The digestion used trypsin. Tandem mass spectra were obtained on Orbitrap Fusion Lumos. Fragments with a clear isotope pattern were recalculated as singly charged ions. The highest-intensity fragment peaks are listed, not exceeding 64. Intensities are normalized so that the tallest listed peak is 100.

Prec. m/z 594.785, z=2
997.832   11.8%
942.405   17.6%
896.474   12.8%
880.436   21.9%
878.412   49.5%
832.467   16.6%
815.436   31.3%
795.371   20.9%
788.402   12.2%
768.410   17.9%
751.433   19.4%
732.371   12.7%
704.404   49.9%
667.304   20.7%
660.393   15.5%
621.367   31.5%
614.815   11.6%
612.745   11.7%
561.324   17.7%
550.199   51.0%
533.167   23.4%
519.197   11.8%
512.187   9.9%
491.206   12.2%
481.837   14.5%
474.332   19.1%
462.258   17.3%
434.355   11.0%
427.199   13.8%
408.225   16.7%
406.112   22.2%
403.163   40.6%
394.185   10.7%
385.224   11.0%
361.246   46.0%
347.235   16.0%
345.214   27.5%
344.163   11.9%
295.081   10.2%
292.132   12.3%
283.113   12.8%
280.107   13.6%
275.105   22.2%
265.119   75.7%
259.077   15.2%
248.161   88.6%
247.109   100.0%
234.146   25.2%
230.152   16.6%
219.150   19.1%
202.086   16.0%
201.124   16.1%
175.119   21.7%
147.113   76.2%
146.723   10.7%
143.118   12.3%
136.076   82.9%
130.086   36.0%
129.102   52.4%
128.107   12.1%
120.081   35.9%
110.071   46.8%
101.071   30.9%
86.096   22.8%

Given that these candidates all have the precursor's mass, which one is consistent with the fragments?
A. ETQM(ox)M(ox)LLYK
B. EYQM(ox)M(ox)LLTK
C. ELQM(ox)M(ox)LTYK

B = EYQM(ox)M(ox)LLTK. Matched b and y ions: 1 for A, 7 for B and 1 for C.

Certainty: 99%
Assignments: immonium L/I at 86.10, immonium Q at 101.07, y1-18 at 129.10, y1-17 at 130.09, immonium Y at 136.08, y1 at 147.11, y2-18 at 230.15, y2 at 248.16, a2 at 265.12, b2-18 at 275.11, y3 at 361.25, b3-18 at 403.16, y4 at 474.33, b4-18 at 550.20, y5 at 621.37, y6-64 at 704.40, y6 at 768.41, y7-64 at 832.47, y7 at 896.47